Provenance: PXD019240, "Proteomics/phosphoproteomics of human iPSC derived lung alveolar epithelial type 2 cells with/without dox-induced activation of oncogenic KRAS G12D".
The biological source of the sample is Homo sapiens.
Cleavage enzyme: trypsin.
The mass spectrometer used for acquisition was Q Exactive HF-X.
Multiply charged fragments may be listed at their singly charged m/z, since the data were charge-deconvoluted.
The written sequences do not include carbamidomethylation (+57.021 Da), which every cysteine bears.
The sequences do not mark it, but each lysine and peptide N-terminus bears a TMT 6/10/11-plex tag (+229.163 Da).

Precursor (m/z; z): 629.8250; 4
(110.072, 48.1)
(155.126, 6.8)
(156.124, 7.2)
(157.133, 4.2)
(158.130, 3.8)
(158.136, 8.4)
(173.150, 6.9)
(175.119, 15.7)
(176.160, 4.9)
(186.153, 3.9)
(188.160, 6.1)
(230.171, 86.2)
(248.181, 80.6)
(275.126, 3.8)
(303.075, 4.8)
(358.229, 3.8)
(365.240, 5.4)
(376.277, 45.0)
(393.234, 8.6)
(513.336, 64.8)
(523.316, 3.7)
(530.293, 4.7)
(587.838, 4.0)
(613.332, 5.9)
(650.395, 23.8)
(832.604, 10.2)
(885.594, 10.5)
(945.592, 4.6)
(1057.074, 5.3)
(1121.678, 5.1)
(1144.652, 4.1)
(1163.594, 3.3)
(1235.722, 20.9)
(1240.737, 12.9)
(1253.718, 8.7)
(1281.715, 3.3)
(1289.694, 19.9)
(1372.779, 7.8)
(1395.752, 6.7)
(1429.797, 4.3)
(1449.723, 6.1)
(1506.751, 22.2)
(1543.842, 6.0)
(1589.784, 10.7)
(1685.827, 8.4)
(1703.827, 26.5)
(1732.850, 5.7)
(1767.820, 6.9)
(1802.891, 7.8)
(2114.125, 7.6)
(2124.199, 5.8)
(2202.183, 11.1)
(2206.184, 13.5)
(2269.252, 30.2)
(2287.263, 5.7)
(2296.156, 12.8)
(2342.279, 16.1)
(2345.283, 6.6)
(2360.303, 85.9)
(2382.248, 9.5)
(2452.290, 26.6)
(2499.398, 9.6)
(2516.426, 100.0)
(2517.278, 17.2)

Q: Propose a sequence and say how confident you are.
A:
1. QGLKCEDCGM(ox)NVHHK, near certain, 99%

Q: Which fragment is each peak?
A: 376.277: y1 | 513.336: y2 | 650.395: y3 | 358.229: b1 | 885.594: b4 | 523.316: b5^2 | 587.838: b6^2 | 1289.694: b7 | 1449.723: b8 | 1506.751: b9 | 1767.820: b11 | 1163.594: y8-CH4SO | 1589.784: b10-CH4SO | 1703.827: b11-CH4SO | 1802.891: b12-CH4SO | 110.072: Imm-H | 230.171: whole tag

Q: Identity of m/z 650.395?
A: The identity of the m/z 650.395 peak is y3: the last 3 residues (HHK), charge 1+.

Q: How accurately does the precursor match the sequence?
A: The calculated m/z equals 629.8248; accordingly, the error equals +0.3 ppm.

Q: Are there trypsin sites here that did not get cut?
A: 1 altogether: after K4.